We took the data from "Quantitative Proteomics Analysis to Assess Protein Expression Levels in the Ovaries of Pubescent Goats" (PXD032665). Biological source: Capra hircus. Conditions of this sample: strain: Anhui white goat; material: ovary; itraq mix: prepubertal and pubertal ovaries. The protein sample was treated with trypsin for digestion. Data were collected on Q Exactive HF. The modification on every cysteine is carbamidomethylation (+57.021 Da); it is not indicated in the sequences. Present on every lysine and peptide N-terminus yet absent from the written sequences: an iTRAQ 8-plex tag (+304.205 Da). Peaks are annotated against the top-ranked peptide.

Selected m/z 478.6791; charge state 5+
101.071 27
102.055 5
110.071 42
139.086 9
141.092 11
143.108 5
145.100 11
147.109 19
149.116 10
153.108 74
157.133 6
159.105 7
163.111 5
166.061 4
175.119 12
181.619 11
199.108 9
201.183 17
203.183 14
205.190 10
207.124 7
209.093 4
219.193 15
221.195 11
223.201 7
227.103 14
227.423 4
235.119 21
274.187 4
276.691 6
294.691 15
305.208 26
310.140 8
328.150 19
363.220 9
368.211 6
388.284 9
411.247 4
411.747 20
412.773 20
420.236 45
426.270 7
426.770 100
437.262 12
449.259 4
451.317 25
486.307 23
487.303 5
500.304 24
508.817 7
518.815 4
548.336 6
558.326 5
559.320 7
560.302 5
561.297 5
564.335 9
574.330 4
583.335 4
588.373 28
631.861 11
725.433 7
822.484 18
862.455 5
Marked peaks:
451.317	y1 +K
588.373	y2 +H
294.691	y2(2+)
725.433	y3 +H
363.220	y3(2+)
822.484	y4 +P
411.747	y4(2+)
518.815	y6(2+) +TL
583.335	y7(2+) +E
631.861	y8(2+) +P
420.236	b1 +D
426.770	b2(2+) +K
500.304	b3(2+) +F
564.335	b4(2+) +Q
574.330	y7-18(2+)
199.108	int PE-28
207.124	int PH-28
209.093	int PE-18
227.103	int PE
235.119	int PH
310.140	int PET-18
328.150	int PET
101.071	Imm-Q
102.055	Imm-E
110.071	Imm-H
Candidate peptides:
#1 DKFQPETLPHHK | 99%
Chemical formula: C88[13C]21H173N28[15N]3O28 | Theoretical neutral mass: 2388.3682 Da | Precursor error: -3.8 ppm | Share of listed intensity explained: 53% | Residues whose order the peaks leave open: T7-L8